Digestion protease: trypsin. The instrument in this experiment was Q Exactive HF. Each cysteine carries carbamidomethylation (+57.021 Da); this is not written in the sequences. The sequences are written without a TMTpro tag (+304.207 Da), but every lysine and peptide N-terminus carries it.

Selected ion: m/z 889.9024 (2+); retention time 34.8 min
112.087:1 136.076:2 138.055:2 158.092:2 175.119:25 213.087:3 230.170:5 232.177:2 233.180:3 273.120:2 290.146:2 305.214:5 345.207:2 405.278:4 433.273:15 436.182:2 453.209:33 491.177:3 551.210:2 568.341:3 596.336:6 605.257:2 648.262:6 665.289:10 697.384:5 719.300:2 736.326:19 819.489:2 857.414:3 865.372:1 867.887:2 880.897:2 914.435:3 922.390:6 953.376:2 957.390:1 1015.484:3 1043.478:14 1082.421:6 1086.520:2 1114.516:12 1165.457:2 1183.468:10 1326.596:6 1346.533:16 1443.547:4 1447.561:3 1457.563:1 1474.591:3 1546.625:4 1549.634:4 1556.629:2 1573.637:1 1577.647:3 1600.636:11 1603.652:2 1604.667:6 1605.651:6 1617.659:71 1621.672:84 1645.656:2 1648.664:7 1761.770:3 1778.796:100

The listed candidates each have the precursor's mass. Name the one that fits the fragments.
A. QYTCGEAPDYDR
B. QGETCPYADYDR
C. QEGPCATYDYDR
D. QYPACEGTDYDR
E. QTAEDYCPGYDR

A, which is QYTCGEAPDYDR.

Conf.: high, 99%
Peak assignments: 112.087 = immonium R-17; 136.076 = immonium Y; 158.092 = y1-17; 175.119 = y1; 273.120 = y2-17; 290.146 = y2; 305.214 = intact tag; 405.278 = a1; 433.273 = b1; 436.182 = y3-17; 453.209 = y3; 491.177 = internal PDYD; 551.210 = y4-17; 568.341 = a2; 596.336 = b2; 648.262 = y5-17; 665.289 = y5; 697.384 = b3; 719.300 = y6-17; 736.326 = y6; 857.414 = b4; 865.372 = y7; 880.897 = p-18^2+; 914.435 = b5; 922.390 = y8; 1015.484 = a6; 1043.478 = b6; 1082.421 = y9; 1086.520 = a7; 1114.516 = b7; 1165.457 = y10-18; 1183.468 = y10; 1326.596 = b9; 1346.533 = y11; 1778.796 = p